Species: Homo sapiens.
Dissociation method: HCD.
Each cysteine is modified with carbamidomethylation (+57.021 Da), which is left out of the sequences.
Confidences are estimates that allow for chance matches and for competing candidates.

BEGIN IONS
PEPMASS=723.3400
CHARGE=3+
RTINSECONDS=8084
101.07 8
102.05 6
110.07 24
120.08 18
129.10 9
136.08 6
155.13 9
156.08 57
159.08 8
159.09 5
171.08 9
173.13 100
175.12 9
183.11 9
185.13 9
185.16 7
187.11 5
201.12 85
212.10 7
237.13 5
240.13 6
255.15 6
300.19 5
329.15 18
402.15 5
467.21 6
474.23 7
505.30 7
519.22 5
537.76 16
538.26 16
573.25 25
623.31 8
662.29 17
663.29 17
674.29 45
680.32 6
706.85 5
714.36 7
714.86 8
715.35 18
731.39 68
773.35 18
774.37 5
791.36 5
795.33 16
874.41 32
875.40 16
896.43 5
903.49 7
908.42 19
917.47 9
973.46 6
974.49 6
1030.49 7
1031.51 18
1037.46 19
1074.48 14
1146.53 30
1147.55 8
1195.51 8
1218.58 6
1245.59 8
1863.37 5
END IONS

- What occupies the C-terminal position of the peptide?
  Histidine (H)

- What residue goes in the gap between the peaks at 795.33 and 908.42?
  The two peaks differ by 113.09; this matches leucine or isoleucine (L/I), residue mass 113.08.

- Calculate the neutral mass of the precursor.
  2166.998 Da, the result of (m/z minus 1.00728) times 3.

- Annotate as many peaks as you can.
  {"156.08": "y1 +H", "255.15": "y2 +V", "573.25": "y5 +GCT", "674.29": "y6 +T", "773.35": "y7 +V", "874.41": "y8 +T", "973.46": "y9 +V", "1030.49": "y10 +G", "467.21": "b5", "795.33": "b8 +EQA", "908.42": "b9 +L", "1037.46": "b10 +E", "1195.51": "b12 +TG", "237.13": "y2-H2O", "300.19": "VTV internal", "329.15": "EQA internal", "101.07": "imm Q", "102.05": "imm E", "110.07": "imm H"}

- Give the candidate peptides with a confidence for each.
  GSNAHEQALETGVTVTGCTVH (near certain)

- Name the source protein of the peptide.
  Trifunctional purine biosynthetic protein adenosine-3 (GART, P22102), residues 924 to 944.